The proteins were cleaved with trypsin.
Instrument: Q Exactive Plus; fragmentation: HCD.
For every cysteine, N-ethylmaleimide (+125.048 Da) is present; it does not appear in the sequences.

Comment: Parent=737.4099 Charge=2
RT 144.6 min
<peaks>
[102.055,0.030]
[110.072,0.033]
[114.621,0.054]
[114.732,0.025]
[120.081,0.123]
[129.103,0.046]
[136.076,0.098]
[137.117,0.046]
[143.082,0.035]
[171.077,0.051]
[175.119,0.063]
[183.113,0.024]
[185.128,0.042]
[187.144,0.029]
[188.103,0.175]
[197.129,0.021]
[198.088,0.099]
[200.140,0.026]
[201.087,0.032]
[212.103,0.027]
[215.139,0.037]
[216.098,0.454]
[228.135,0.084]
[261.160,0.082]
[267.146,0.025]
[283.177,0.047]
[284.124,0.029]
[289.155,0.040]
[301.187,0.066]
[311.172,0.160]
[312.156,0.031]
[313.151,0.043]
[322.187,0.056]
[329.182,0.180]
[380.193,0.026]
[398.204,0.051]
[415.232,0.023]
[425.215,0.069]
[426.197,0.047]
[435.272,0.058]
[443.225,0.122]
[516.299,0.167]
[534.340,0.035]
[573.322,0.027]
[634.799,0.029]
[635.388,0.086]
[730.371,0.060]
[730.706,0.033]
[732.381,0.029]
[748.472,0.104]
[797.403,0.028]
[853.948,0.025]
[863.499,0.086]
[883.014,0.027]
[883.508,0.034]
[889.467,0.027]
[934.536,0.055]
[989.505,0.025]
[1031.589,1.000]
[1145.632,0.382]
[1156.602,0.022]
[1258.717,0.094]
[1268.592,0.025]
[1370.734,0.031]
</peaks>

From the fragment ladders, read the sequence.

Neutral precursor mass: 1472.805 Da, from m/z 737.4099 at charge 2+.

Start at 19.018 (water plus a proton) and follow the y series from the C-terminus:
y1 175.119: +156.101 = R
y2 322.187: +147.068 = F
y3 435.272: +113.085 = L/I
y4 534.340: +99.068 = V
y5 635.388: +101.048 = T
y6 748.472: +113.084 = L/I
y7 863.499: +115.027 = D
y8 934.536: +71.037 = A
y9 1031.589: +97.053 = P
y10 1145.632: +114.043 = N
y11 1258.717: +113.085 = L/I
Delta (MH+ - last y): 215.10 = a gap (could be N + T, or Q + S, in either order)

b ions: N-terminus first, starting mass one proton (1.007):
b2 216.098: +215.091 = a gap (could be N + T, or Q + S, in either order)
b3 329.182: +113.084 = L/I
b4 443.225: +114.043 = N

Partial sequence: {215.091}LNPADLTVLFR. Read L as L or I.

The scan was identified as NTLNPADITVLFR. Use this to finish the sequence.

- NT: calculated 215.091, observed 215.091
Whole peptide: calculated 1472.799 Da, measured 1472.805.

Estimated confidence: 0.99
Labelled peaks: y1 +R = 175.119, y2 +F = 322.187, y3 +L = 435.272, y4 +V = 534.340, y5 +T = 635.388, y6 +I = 748.472, y7 +D = 863.499, y8 +A = 934.536, y9 +P = 1031.589, y9^2 = 516.299, y10 +N = 1145.632, y10^2 = 573.322, y11 +L = 1258.717, b2 +NT = 216.098, b3 +L = 329.182, b4 +N = 443.225, b2-H2O = 198.088, b3-H2O = 311.172, b3-NH3 = 312.156, b4-H2O = 425.215, b4-NH3 = 426.197, a2 = 188.103, a3 = 301.187, a4 = 415.232, TL-CO internal = 187.144, TL-H2O internal = 197.129, LN-CO internal = 200.140, NP internal = 212.103, TL internal = 215.139, LN internal = 228.135, LF internal = 261.160, PAD internal = 284.124, immonium F = 120.081